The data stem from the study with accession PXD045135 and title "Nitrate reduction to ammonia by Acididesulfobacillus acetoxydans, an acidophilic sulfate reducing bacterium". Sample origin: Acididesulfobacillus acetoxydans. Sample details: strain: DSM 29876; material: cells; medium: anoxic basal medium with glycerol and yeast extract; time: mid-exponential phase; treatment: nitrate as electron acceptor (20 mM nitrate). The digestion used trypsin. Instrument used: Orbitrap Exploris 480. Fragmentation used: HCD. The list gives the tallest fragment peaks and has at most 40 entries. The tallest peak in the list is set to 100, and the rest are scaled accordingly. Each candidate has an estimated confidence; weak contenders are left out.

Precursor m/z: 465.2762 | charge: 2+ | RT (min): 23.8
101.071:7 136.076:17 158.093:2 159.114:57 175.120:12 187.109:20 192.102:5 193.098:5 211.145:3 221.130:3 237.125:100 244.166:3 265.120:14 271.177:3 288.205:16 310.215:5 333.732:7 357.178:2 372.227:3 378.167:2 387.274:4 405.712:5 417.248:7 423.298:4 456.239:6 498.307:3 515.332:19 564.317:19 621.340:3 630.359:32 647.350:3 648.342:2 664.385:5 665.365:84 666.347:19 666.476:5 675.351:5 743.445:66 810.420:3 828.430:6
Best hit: SVLDQVIR
Reliability: confident, 99%
Modifications: none; Elemental formula: C40H72N12O13; Theoretical neutral mass: 928.5342 Da; Precursor mass error: +3.9 ppm; Share of listed intensity explained: 42%; Bonds covered: 6 of 7; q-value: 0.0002; From protein: Nitroreductase (DEACI_2857, A0A8S0WQ45); Protein's organism: Acididesulfobacillus acetoxydans; Observed mass: 928.538 Da
Fragment ions:
101.071 7 imm(Q)
136.076 17 unknown
158.093 2 y1-NH3
159.114 57 a2
175.120 12 y1
187.109 20 b2
192.102 5 unknown
193.098 5 unknown
211.145 3 unknown
221.130 3 unknown
237.125 100 unknown
244.166 3 unknown
265.120 14 unknown
271.177 3 y2-NH3
288.205 16 y2
310.215 5 unknown
333.732 7 unknown
357.178 2 internal LDQ
372.227 3 y6²⁺
378.167 2 unknown
387.274 4 y3
405.712 5 unknown
417.248 7 unknown
423.298 4 unknown
456.239 6 unknown
498.307 3 y4-NH3
515.332 19 y4
564.317 19 unknown
621.340 3 unknown
630.359 32 y5
647.350 3 unknown
648.342 2 unknown
664.385 5 unknown
665.365 84 unknown
666.347 19 unknown
666.476 5 unknown
675.351 5 unknown
743.445 66 y6
810.420 3 unknown
828.430 6 unknown
Further peaks fit a co-eluting peptide: TYTFELR/2 at m/z 465.24, with b2 265.120, y3 417.248, y4 564.317, y5 665.365, y6 828.430